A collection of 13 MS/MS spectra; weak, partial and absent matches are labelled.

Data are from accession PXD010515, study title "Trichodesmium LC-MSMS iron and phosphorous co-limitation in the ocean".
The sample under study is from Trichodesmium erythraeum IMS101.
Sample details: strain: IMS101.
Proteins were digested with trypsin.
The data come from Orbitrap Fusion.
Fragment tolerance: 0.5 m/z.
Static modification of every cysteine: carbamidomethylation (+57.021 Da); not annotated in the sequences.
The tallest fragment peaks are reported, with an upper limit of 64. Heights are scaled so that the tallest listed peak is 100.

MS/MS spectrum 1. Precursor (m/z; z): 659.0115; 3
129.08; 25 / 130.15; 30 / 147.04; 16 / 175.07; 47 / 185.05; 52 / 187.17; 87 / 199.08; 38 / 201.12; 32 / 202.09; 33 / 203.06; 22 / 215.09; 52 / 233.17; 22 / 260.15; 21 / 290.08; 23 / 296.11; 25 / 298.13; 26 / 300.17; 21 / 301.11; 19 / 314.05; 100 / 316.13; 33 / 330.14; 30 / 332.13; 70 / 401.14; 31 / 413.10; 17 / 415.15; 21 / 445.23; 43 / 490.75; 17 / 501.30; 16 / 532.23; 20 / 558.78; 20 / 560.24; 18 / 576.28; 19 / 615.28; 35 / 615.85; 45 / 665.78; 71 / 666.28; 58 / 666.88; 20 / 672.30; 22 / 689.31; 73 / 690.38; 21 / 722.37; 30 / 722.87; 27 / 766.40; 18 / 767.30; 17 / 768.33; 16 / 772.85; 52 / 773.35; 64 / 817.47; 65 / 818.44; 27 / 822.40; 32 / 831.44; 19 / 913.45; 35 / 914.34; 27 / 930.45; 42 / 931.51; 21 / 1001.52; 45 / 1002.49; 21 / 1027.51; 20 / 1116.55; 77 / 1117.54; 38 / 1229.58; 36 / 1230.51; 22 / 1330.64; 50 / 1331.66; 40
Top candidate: DSEVTITLDALKEDANLK (secure, 99%)
Mods: none; Cleavages seen: 14 of 17; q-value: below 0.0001
Peak identities: 314.05 (b3-H2O), 1116.55 (y10), 689.31 (y6), 665.78 (y12(2+)), 332.13 (b3), 817.47 (y7), 773.35 (y14(2+)), 185.05 (b2-H2O), 1330.64 (y12), 175.07 (a2), 1001.52 (y9), 445.23 (y4), 930.45 (y8), 1331.66 (y12+i), 1117.54 (y10+i), 1229.58 (y11), 615.28 (y11(2+)), 822.40 (y15(2+)), 722.37 (y13(2+)), 818.44 (y7+i), 129.08 (y1-H2O), 1230.51 (y11+i), 672.30 (y6-NH3), 260.15 (y2), 931.51 (y8+i), 690.38 (y6+i), 1002.49 (y9+i), 558.78 (y10(2+)), 532.23 (b5), 831.44 (a8), 560.24 (y5), 413.10 (b4-H2O), 147.04 (y1), 501.30 (y9(2+))

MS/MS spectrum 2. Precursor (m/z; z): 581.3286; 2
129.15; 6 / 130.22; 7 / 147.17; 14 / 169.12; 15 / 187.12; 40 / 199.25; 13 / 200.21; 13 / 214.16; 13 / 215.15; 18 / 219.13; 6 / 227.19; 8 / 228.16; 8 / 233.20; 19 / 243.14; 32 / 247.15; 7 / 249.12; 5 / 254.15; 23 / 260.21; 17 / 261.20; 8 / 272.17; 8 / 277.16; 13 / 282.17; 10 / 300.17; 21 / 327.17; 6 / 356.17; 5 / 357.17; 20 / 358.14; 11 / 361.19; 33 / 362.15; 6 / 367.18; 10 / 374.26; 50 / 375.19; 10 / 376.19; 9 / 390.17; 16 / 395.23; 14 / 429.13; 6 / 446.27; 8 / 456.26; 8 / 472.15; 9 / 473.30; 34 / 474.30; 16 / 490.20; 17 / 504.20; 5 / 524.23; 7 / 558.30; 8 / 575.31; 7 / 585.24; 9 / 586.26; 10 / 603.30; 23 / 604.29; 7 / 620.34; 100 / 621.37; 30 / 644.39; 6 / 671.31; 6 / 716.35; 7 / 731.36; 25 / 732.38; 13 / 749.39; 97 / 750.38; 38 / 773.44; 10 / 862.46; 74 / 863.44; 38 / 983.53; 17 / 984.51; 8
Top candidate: EGILEFVNIK (secure, 99%)
Mods: none; Cleavages seen: 8 of 9; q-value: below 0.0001
Peak identities: 620.34 (y5), 749.39 (y6), 862.46 (y7), 374.26 (y3), 187.12 (b2), 750.38 (y6+i), 863.44 (y7+i), 473.30 (y4), 243.14 (y2-NH3), 621.37 (y5+i), 731.36 (y6-H2O), 300.17 (b3), 357.17 (y3-NH3), 260.21 (y2), 169.12 (b2-H2O), 395.23 (b4-H2O), 147.17 (y1), 375.19 (y3+i), 282.17 (b3-H2O), 272.17 (a3), 456.26 (y4-NH3), 130.22 (y1-NH3), 524.23 (b5-H2O), 129.15 (y1-H2O), 671.31 (b6-H2O), 356.17 (y3-H2O)

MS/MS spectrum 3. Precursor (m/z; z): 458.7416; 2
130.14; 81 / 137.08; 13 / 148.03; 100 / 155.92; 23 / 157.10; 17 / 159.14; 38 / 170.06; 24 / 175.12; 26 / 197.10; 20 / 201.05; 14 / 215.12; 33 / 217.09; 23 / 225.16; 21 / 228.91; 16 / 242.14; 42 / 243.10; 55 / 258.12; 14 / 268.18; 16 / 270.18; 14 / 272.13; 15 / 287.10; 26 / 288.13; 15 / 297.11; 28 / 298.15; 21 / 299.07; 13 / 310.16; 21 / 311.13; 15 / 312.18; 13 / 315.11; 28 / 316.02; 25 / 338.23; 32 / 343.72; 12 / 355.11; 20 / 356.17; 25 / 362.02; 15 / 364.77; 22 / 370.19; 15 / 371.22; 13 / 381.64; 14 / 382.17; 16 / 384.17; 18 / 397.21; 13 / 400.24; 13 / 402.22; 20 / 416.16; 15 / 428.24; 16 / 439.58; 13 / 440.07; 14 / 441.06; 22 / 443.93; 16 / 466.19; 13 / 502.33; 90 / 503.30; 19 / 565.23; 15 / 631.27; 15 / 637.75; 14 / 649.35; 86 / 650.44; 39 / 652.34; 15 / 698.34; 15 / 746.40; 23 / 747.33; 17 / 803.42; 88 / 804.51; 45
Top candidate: ELIQWVE (favoured, 70%); else anything else (outside chance, 30%)
Peak identities: 148.03 (y1), 243.10 (b2), 159.14 (immonium W), 215.12 (a2), 338.23 (b3-H2O), 356.17 (b3), 225.16 (b2-H2O), 652.34 (b5-H2O), 466.19 (b4-H2O)

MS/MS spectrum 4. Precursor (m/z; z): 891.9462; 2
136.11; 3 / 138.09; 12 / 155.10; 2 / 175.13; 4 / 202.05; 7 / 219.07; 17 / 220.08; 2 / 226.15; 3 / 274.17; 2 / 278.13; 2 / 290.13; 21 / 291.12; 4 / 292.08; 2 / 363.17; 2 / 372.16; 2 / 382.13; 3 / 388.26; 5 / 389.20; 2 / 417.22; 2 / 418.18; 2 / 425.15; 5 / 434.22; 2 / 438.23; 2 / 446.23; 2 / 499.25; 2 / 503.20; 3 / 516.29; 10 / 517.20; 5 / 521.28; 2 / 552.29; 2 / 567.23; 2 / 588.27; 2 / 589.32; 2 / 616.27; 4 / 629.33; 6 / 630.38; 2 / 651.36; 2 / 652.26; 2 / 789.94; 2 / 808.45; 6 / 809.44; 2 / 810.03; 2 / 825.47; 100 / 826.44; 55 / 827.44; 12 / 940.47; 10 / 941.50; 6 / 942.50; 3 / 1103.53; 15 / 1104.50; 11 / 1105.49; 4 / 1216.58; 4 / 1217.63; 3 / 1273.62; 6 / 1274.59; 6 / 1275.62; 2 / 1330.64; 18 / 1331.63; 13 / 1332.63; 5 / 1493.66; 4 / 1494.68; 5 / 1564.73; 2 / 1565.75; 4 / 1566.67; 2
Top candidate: AM(ox)AYGGLYDPVIQNVR (secure, 99%)
Mods: oxidation on M2; Cleavages seen: 13 of 15; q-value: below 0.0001
Peak identities: 825.47 (y7), 826.44 (y7+i), 290.13 (b3), 1330.64 (y12), 219.07 (b2), 1103.53 (y9), 1331.63 (y12+i), 1104.50 (y9+i), 940.47 (y8), 516.29 (y4), 202.05 (b2-NH3), 1273.62 (y11), 808.45 (y7-NH3), 941.50 (y8+i), 1274.59 (y11+i), 629.33 (y5), 425.15 (a4), 388.26 (y3), 517.20 (y4+i), 175.13 (y1), 1493.66 (y13), 1216.58 (y10), 1217.63 (y10+i), 136.11 (immonium Y), 499.25 (y4-NH3), 1564.73 (y14), 274.17 (y2), 630.38 (y5+i), 809.44 (y7-NH3+i), 567.23 (b6)

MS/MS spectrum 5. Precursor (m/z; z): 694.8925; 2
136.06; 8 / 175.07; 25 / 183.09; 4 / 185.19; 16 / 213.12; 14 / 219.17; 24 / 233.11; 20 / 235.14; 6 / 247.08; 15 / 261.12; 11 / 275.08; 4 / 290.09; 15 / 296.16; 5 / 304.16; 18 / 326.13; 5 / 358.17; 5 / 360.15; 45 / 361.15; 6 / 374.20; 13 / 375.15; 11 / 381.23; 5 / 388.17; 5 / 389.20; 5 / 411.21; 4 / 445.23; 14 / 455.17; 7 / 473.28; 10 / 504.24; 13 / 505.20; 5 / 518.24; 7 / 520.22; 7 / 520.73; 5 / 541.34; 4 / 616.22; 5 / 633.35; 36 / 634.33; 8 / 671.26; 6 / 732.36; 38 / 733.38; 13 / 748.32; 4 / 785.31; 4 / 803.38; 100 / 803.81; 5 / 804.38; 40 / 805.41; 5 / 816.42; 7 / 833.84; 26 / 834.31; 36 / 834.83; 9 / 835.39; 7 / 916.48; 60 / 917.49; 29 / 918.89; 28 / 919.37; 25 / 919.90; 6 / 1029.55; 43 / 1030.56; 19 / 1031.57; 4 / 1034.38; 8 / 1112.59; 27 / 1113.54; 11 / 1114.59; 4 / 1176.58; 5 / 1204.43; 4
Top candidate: LVM(ox)LLAVEESIR (secure, 99%)
Mods: oxidation on M3; Cleavages seen: 9 of 11; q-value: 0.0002
Peak identities: 803.38 (y7), 916.48 (y8), 360.15 (b3), 1029.55 (y9), 732.36 (y6), 633.35 (y5), 917.49 (y8+i), 175.07 (y1), 1030.56 (y9+i), 185.19 (a2), 445.23 (a4), 213.12 (b2), 504.24 (y4), 733.38 (y6+i), 375.15 (y3), 473.28 (b4), 634.33 (y5+i), 455.17 (b4-H2O), 361.15 (b3+i), 1176.58 (y10), 616.22 (y5-NH3), 358.17 (y3-NH3), 505.20 (y4+i), 785.31 (y7-H2O)

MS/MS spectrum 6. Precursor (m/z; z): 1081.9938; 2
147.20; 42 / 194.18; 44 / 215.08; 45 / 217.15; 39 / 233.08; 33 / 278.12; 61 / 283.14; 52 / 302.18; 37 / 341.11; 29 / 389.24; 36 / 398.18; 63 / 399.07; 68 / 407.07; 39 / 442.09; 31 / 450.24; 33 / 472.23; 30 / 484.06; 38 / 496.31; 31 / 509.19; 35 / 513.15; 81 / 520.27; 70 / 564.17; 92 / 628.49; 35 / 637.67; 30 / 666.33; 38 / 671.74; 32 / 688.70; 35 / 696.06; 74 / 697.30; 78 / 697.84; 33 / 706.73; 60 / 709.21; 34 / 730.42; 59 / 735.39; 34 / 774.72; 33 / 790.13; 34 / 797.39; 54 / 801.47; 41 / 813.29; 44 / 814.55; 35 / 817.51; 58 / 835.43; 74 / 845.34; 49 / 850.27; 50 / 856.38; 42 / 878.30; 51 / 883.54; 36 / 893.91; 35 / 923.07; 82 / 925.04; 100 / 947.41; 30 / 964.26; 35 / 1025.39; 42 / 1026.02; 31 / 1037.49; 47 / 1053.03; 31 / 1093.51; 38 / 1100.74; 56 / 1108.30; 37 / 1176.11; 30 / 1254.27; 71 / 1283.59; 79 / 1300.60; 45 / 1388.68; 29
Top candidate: FPGQDDSYDTTTTLTLEMK (secure, 99%)
Mods: none; Cleavages seen: 8 of 18; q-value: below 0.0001
Peak identities: 835.43 (y7), 520.27 (y4), 278.12 (y2), 1037.49 (y9), 147.20 (y1), 1025.39 (b9), 217.15 (a2), 407.07 (y3), 302.18 (b3)

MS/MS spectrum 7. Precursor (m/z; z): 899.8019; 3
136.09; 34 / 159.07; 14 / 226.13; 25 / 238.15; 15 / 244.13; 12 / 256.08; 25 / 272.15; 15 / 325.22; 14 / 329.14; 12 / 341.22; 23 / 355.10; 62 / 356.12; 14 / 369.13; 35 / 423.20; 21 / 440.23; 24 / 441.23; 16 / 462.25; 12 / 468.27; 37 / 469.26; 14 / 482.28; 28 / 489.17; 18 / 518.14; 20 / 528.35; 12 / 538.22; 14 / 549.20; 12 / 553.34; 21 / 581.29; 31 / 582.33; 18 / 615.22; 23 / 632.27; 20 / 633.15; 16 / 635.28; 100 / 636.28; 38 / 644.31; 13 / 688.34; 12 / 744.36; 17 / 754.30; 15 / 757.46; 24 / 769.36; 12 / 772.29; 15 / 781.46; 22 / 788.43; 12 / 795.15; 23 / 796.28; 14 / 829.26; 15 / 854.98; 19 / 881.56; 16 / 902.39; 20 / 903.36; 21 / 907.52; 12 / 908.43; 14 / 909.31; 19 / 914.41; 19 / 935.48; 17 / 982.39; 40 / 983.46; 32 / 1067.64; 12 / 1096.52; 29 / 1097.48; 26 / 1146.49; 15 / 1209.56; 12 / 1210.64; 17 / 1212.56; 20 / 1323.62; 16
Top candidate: VPSAIIPQEYNYLINPLHPDFEK (secure, 99%)
Mods: none; Cleavages seen: 13 of 22; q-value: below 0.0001
Peak identities: 635.28 (y5), 355.10 (b4), 982.39 (y8), 636.28 (y5+i), 468.27 (b5), 136.09 (immonium Y), 581.29 (b6), 1096.52 (y9), 256.08 (a3), 440.23 (a5), 423.20 (y3), 553.34 (a6), 1212.56 (b11), 935.48 (b9), 772.29 (y6), 754.30 (y6-H2O), 469.26 (b5+i), 538.22 (y4), 356.12 (b4+i), 688.34 (b12(2+)), 788.43 (b8-H2O), 1209.56 (y10)

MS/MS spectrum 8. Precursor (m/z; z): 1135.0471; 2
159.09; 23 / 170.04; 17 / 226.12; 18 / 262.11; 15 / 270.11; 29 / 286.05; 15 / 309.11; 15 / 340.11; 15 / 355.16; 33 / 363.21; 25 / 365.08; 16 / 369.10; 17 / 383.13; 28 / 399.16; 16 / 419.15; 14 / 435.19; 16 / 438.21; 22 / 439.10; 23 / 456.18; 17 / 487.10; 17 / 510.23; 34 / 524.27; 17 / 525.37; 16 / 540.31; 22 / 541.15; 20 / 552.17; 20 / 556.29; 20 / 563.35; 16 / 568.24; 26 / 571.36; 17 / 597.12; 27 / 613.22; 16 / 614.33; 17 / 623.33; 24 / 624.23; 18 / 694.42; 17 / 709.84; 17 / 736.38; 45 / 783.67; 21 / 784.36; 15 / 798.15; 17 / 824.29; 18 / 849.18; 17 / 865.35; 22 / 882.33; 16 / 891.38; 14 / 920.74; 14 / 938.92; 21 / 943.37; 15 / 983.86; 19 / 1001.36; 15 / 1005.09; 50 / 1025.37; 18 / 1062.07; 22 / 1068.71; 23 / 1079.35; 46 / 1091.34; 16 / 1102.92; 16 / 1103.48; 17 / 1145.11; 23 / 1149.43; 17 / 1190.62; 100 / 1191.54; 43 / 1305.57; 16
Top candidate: WPDGLMTYDPQTQILFTDK (secure, 99%)
Mods: none; Cleavages seen: 9 of 18; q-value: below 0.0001
Peak identities: 1190.62 (y10), 1079.35 (b9), 736.38 (y6), 1191.54 (y10+i), 510.23 (y4), 363.21 (y3), 623.33 (y5), 438.21 (b4-H2O), 456.18 (b4), 1305.57 (y11), 399.16 (b3), 262.11 (y2)

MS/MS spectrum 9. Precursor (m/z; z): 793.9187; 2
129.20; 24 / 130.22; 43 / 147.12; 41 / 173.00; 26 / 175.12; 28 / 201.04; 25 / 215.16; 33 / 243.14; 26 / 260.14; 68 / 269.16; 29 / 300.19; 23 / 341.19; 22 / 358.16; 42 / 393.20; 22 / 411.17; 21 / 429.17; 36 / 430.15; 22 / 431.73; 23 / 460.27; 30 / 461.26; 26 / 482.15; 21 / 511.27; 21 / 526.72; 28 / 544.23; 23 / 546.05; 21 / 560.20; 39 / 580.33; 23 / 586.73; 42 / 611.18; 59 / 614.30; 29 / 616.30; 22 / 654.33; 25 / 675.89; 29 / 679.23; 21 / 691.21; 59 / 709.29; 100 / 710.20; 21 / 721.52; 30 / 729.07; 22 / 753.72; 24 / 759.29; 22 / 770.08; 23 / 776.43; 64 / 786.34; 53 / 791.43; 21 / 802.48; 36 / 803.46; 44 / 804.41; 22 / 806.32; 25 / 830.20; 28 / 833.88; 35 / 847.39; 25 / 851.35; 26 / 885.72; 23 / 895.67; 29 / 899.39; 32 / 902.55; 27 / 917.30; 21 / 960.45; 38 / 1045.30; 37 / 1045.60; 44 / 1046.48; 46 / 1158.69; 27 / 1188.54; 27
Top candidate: IEDAIDKLEQGDIK (secure, 99%)
Mods: none; Cleavages seen: 8 of 13; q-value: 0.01
Peak identities: 260.14 (y2), 1045.60 (y9), 358.16 (b3), 147.12 (y1), 560.20 (y5), 429.17 (b4), 802.48 (y7), 215.16 (a2), 1158.69 (y10), 243.14 (b2), 411.17 (b4-H2O)

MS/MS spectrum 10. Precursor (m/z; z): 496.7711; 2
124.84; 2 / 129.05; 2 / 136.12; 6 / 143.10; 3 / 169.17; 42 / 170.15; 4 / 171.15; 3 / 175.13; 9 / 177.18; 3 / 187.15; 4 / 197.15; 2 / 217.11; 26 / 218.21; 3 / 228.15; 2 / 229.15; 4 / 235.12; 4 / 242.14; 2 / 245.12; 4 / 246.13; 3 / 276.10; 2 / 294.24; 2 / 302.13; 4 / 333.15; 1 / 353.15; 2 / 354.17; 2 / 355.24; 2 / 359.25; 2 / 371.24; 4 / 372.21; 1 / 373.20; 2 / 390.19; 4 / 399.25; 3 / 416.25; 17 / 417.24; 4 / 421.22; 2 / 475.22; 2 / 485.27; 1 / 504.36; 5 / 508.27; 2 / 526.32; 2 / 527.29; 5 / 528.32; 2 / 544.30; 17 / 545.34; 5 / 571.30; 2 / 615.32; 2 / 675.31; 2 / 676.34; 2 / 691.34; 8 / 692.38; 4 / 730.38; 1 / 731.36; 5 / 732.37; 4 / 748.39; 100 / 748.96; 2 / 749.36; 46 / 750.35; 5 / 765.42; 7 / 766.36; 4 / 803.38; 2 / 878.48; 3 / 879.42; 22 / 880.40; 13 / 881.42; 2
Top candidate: LMGFQGLAR (secure, 99%)
Mods: none; Cleavages seen: 8 of 8; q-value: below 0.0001
Peak identities: 748.39 (y7), 217.11 (a2), 879.42 (y8), 544.30 (y5), 416.25 (y4), 880.40 (y8+i), 175.13 (y1), 691.34 (y6), 527.29 (y5-NH3), 545.34 (y5+i), 731.36 (y7-NH3), 417.24 (y4+i), 245.12 (b2), 302.13 (b3), 229.15 (y2-NH3), 692.38 (y6+i), 399.25 (y4-NH3), 246.13 (y2), 526.32 (y5-H2O), 528.32 (y5-NH3+i), 359.25 (y3)

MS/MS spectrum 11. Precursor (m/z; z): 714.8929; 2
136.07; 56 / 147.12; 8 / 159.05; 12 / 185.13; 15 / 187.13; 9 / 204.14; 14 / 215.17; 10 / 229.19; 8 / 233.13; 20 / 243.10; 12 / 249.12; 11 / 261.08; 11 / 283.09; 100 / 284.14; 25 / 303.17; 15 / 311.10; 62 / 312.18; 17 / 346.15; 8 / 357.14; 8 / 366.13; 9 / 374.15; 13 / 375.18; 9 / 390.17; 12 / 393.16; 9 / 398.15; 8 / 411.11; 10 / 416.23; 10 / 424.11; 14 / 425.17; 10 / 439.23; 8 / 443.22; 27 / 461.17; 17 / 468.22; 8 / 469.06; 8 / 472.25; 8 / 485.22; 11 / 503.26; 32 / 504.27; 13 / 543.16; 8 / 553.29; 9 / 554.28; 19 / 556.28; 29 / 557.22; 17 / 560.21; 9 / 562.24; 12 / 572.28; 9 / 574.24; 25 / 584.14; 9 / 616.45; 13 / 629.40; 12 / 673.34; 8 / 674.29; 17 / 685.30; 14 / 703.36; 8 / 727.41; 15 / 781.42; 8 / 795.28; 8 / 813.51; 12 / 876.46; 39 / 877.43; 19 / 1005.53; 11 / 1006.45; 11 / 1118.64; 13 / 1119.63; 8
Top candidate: YFIEPYISIVGK (secure, 99%)
Mods: none; Cleavages seen: 10 of 11; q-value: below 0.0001
Peak identities: 283.09 (a2), 311.10 (b2), 876.46 (y8), 503.26 (y5), 877.43 (y8+i), 303.17 (y3), 424.11 (b3), 204.14 (y2), 504.27 (y5+i), 616.45 (y6), 1118.64 (y10), 390.17 (y7(2+)), 1005.53 (y9), 416.23 (y4), 553.29 (b4), 795.28 (b6-H2O), 1119.63 (y10+i), 439.23 (y8(2+)), 147.12 (y1), 398.15 (y4-H2O)

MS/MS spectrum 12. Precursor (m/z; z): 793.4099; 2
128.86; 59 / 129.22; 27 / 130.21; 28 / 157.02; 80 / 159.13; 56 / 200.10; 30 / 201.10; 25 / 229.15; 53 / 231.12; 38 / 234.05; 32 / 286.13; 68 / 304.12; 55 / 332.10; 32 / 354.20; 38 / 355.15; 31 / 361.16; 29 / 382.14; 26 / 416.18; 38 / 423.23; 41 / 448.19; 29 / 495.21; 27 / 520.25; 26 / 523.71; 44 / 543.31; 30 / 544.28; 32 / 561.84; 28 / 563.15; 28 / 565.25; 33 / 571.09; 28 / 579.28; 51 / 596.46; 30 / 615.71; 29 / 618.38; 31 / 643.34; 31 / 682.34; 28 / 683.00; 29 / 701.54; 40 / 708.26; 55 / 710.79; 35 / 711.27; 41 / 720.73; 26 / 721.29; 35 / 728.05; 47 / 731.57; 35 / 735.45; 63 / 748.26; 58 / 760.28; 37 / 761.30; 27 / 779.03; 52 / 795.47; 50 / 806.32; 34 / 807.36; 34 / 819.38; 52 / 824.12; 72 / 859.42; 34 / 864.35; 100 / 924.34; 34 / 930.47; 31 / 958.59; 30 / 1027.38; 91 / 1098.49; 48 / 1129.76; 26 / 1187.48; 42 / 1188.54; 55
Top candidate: GVEISIYSQDAYIK (probable, 90%)
Mods: none; Cleavages seen: 4 of 13; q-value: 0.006
Peak identities: 157.02 (b2), 286.13 (b3), 1187.48 (y10), 423.23 (y3), 382.14 (b4-NH3)

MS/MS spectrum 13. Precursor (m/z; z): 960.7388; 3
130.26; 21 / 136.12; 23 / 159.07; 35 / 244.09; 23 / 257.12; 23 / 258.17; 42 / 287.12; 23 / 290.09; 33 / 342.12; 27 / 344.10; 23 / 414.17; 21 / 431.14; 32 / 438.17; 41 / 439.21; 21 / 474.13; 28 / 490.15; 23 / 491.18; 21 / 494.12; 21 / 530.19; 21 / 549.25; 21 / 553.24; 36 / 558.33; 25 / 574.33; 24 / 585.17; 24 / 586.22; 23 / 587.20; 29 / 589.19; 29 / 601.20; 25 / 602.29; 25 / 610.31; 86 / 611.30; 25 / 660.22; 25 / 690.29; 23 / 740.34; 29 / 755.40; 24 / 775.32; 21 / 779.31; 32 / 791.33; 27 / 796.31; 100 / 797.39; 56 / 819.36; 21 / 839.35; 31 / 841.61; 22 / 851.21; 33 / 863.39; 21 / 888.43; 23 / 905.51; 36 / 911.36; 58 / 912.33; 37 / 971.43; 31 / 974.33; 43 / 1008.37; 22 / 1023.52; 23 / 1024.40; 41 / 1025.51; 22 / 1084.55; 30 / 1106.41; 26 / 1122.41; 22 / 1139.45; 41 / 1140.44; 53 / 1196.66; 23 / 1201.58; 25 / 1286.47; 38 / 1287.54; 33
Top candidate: GM(ox)EDGIDEGMSAVTGQFDIDWGDYQK (uncertain, 55%); else GMEDGIDEGM(ox)SAVTGQFDIDWGDYQK (outside chance, 35%)
Same sequence; the site is what is uncertain.
Peak identities (best match): 796.31 (y6), 610.31 (y5), 911.36 (y7), 797.39 (y6+i), 438.17 (y3), 1024.40 (y8), 1139.45 (y9), 1286.47 (y10), 912.33 (y7+i), 553.24 (y4), 159.07 (immonium W), 1287.54 (y10+i), 779.31 (y6-NH3), 611.30 (y5+i), 601.20 (b6-H2O), 136.12 (immonium Y), 257.12 (y2-H2O), 1025.51 (y8+i), 1122.41 (y9-NH3 or y20-H2O(2+))